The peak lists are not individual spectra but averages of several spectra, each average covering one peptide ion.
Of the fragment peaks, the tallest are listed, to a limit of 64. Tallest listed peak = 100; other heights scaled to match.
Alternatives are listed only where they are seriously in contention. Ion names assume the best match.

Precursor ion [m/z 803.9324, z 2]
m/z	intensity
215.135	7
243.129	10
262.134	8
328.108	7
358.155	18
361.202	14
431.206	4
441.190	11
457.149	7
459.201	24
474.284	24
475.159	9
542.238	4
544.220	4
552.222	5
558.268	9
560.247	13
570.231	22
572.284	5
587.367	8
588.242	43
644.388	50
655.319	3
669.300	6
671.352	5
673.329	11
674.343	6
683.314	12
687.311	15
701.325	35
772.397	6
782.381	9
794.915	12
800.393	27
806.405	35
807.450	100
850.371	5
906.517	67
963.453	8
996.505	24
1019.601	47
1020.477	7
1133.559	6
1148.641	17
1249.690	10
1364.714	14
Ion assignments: y2 +DK = 262.134; y3 +V = 361.202; y4 +I = 474.284; y5 +I = 587.367; y6 +G = 644.388; y7 +Y = 807.450; y8 +V = 906.517; y9 +L = 1019.601; y10 +E = 1148.641; y11 +T = 1249.690; y12 +D = 1364.714; b2 +LE = 243.129; b3 +D = 358.155; b4 +T = 459.201; b5 +E = 588.242; b6 +L = 701.325; b7 +V = 800.393; b8 +Y = 963.453; b9 +G = 1020.477; b10 +I = 1133.559; y12-NH3++ = 674.343; b4-H2O = 441.190; b5-H2O = 570.231; b6-H2O = 683.314; b7-H2O = 782.381; a2 = 215.135; a4 = 431.206; a5 = 560.247; a6 = 673.329; a7 = 772.397; prec-H2O++ = 794.915; EDTE internal = 475.159
Sequences that fit:
1. LEDTELVYGIIVDK (prob. 99%)
Calculated mass: 1605.8502 Da; Intensity explained: 83%; Backbone bonds with an ion: 11 of 13; Stretches of unproven order: L1-E2, D13-K14

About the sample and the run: Sample: Zea mays. Tandem mass spectra were obtained by CID.